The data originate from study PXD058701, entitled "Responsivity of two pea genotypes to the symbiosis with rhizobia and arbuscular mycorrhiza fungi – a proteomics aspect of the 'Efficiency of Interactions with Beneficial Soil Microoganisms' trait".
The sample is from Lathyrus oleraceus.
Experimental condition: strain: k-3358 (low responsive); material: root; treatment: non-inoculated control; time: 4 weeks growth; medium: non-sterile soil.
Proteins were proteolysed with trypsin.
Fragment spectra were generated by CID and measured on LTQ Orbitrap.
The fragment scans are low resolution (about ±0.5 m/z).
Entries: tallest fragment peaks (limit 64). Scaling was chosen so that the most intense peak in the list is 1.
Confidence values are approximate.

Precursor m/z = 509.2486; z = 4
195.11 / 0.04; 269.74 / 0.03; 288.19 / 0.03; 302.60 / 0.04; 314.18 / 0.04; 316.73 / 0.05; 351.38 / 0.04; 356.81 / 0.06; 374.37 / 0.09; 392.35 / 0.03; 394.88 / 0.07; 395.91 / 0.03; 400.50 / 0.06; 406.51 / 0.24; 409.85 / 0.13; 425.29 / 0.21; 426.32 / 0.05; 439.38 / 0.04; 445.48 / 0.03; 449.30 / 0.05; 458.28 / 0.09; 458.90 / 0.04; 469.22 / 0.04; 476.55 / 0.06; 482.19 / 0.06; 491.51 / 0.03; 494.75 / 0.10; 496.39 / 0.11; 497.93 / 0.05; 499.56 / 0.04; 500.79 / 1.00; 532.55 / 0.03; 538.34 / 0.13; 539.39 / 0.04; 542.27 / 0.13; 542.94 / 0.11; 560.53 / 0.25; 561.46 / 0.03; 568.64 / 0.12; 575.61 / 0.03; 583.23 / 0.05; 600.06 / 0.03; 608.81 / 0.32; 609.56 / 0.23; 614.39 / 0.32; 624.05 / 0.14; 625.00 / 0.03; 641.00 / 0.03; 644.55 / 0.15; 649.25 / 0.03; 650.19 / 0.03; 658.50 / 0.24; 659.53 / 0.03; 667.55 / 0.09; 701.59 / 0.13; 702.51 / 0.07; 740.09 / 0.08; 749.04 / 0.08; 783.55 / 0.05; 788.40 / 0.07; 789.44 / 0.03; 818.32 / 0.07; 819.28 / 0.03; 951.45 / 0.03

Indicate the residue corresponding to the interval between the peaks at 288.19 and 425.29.
They sit 137.10 apart, and that matches histidine (H) (residue mass 137.06).

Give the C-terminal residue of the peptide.
The residue is arginine (R).

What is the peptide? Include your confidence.
GHHHYDAPPAYSYLHIR
Posterior probability: 0.99

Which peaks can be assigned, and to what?
288.19 = y2+, 425.29 = y3+, 538.34 = y4+, 701.59 = y5+, 788.40 = y6+, 951.45 = y7+, 560.53 = y9++, 608.81 = y10++, 406.51 = y10+++, 644.55 = y11++, 783.55 = y13++, 568.64 = y14+++, 195.11 = b2+, 469.22 = b4+, 374.37 = b6++, 818.32 = b7+, 409.85 = b7++, 458.28 = b8++, 542.27 = b10++, 624.05 = b11++, 667.55 = b12++, 749.04 = b13++, 314.18 = b3-H2O+, 658.50 = b12-H2O++, 740.09 = b13-H2O++, 614.39 = y15+++ or b5-H2O+, 426.32 = y3+ 13C, 539.39 = y4+ 13C, 702.51 = y5+ 13C, 789.44 = y6+ 13C, 819.28 = b7+ 13C

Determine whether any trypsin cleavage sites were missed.
None.

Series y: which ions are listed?
y2, y3, y4, y5, y6, y7, y9, y10, y11, y13 and y14.

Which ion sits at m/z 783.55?
The peak at m/z 783.55 comes from y13++, that is, the last 13 residues (YDAPPAYSYLHIR), charge 2+.